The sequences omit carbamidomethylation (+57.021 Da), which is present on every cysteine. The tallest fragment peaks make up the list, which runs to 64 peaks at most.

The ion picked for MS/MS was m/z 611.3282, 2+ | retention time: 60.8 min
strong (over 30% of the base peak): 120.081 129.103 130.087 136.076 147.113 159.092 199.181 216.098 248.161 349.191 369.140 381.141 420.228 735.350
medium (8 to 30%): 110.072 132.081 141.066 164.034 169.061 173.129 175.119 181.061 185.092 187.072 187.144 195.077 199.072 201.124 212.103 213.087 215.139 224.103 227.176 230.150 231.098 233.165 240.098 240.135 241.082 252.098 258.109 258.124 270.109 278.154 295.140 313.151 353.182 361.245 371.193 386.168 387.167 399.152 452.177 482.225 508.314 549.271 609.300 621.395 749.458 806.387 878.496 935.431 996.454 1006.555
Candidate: SQQEQLFLTK
Est. probability: 99%
Alternative assignments: none found
PTMs: none | Theoretical neutral mass: 1220.6401 Da | Error: +1.4 ppm | Intensity explained: 34% | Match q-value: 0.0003 | Organism: Mus musculus | Order not fixed by the main ion series: S1-Q2
Explained peaks: 129.103 (y1-H2O), 147.113 (y1), 130.087 (y1-NH3), 120.081 (immonium F), 248.161 (y2), 216.098 (b2), 361.245 (y3), 508.314 (y4), 878.496 (y7), 371.193 (int(EQL)), 386.168 (int(QQE)), 353.182 (int(EQL-H2O)), 199.072 (b2-NH3), 230.150 (y2-H2O), 1006.555 (y8), 621.395 (y5), 749.458 (y6)
Likely also present: EGTEAWEAAMK [z=2] - 187.072 (b2), 278.154 (y2), 349.191 (y3), 420.228 (y4), 549.271 (y5), 735.350 (y6), 806.387 (y7), 935.431 (y8)

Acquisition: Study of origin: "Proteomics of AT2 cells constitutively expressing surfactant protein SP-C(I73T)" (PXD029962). Biological source: Mus musculus. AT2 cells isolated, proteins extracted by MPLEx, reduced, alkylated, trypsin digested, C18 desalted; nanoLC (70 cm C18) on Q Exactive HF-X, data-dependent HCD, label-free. The sample: strain: C57BL/6J; material: isolated lung alveolar type 2 cells; genotype: Sftpc I73T knock-in (I73T/CreERT). Protease used: trypsin. Frag. method: HCD.